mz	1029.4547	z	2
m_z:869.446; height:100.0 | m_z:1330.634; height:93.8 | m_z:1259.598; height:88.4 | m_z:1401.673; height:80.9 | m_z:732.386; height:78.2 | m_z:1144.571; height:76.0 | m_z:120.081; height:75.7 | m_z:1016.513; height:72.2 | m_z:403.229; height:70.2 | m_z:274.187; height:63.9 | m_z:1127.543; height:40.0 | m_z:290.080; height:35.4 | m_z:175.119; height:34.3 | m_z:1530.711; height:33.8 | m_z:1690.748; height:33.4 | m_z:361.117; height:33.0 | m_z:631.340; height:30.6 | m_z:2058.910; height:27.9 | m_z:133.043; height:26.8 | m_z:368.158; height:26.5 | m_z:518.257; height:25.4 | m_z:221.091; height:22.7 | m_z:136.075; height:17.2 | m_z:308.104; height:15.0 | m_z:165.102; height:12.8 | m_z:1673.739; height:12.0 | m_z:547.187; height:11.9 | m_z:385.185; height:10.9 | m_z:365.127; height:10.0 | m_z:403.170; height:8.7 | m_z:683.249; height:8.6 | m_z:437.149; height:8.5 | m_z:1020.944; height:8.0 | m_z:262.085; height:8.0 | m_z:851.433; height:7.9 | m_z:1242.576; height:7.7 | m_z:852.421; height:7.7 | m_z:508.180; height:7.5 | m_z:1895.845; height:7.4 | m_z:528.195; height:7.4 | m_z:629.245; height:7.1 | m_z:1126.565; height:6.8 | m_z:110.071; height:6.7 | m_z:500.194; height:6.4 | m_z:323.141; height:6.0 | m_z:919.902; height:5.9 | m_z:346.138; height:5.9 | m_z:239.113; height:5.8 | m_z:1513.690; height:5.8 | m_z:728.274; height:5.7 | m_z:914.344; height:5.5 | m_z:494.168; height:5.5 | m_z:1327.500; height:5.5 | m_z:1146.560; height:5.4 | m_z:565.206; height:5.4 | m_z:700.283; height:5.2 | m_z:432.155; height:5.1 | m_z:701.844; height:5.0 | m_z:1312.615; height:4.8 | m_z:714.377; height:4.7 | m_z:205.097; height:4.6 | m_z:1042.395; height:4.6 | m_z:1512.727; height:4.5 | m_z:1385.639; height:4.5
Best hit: YGFC[+57.0215]EAADQFHTLDEVR
Estimated confidence: 99%
Alternatives: none
Mods: carbamidomethylation on C4; Chemical formula: C90H128N24O30S; Theoretical neutral mass: 2056.8949 Da; Error: -0.0 ppm; Bond coverage: 15 of 16; Measured neutral mass: 2056.895 Da; Order not shown by the fragments: Y1-G2
Annotated peaks: [(869.45, "y7"), (1330.63, "y11"), (1259.60, "y10"), (1401.67, "y12"), (732.39, "y6"), (1144.57, "y9"), (120.08, "immonium F"), (1016.51, "y8"), (403.23, "y3"), (274.19, "y2"), (1127.54, "y9-NH3"), (290.08, "C[+57.0215]E internal"), (175.12, "y1"), (1530.71, "y13"), (1690.75, "y14"), (361.12, "C[+57.0215]EA internal"), (631.34, "y5"), (133.04, "immonium C(cam)"), (368.16, "b3"), (518.26, "y4"), (221.09, "b2"), (136.08, "immonium Y"), (308.10, "FC[+57.0215] internal"), (365.13, "GFC[+57.0215] internal"), (437.15, "FC[+57.0215]E internal"), (1020.94, "p-NH3++"), (262.09, "C[+57.0215]E-CO internal"), (851.43, "y7-H2O"), (1242.58, "y10-NH3"), (852.42, "y7-NH3"), (528.20, "b4"), (1126.57, "y9-H2O"), (110.07, "immonium H"), (500.19, "a4"), (239.11, "HT internal"), (1513.69, "y13-NH3"), (728.27, "b6"), (494.17, "GFC[+57.0215]E internal"), (432.16, "C[+57.0215]EAA internal"), (1312.62, "y11-H2O"), (714.38, "y6-H2O"), (205.10, "GF internal"), (1042.40, "b9")]

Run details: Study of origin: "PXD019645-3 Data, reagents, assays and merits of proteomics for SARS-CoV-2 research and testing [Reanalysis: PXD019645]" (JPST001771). Experimental condition: material: cells. Protease for the digest: trypsin. The mass spectrometer was Orbitrap Fusion Lumos.